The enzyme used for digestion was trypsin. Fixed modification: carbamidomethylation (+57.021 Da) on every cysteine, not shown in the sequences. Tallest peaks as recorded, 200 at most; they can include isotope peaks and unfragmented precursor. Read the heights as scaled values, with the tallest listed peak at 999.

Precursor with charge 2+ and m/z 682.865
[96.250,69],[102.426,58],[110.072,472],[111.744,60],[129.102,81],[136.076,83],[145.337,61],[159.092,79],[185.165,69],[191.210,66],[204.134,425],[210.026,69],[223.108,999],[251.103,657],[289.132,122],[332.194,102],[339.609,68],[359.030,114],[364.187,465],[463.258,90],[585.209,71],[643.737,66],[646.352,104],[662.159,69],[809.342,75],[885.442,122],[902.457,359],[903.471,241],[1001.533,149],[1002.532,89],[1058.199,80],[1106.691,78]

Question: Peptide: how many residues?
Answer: Residues: 12.

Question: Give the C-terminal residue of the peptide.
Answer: K, that is, lysine.

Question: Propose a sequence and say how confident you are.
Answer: SYLVQQNSIQGK, very strong

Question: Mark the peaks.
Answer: 223.108 -> a2, 251.103 -> b2, 364.187 -> b3, 204.134 -> y2, 902.457 -> y8, 1001.533 -> y9, 885.442 -> y8-NH3, 646.352 -> y6, 332.194 -> y3, 463.258 -> b4, 1002.532 -> y9 M+1, 136.076 -> Y immonium, 129.102 -> y1-H2O